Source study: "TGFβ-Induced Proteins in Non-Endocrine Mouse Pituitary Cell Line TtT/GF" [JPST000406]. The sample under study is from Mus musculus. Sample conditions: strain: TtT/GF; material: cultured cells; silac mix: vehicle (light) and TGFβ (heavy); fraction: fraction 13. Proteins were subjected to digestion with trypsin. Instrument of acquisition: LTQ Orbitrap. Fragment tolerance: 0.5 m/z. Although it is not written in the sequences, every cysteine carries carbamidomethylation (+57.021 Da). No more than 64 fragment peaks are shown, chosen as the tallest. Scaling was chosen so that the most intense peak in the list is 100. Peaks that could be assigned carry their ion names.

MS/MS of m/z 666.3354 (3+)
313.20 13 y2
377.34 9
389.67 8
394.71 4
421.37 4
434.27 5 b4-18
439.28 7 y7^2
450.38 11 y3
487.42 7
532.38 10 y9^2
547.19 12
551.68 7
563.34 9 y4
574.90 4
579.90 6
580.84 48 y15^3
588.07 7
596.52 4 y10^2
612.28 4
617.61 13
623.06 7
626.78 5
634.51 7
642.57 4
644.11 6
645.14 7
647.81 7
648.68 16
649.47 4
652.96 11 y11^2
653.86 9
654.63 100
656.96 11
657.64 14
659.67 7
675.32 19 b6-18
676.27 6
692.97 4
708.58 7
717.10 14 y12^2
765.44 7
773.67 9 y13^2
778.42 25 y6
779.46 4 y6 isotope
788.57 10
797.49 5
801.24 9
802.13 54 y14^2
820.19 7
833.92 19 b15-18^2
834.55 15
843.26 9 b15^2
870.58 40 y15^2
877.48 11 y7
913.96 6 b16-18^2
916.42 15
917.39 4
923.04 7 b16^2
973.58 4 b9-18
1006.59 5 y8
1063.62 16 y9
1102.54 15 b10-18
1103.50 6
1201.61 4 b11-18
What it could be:
- EQHGLQLQGEVSQLHCK[Label:13C(6)] (99%)
Modifications: a heavy SILAC label on K17 | Elemental formula: C77[13C]6H135N27O28S | Precursor mass error: -2.4 ppm | Explained intensity: 49% | Cleavages seen: 14 of 16 | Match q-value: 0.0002 | From protein: Early endosome antigen 1 (Eea1, Q8BL66) | Taxon: Mus musculus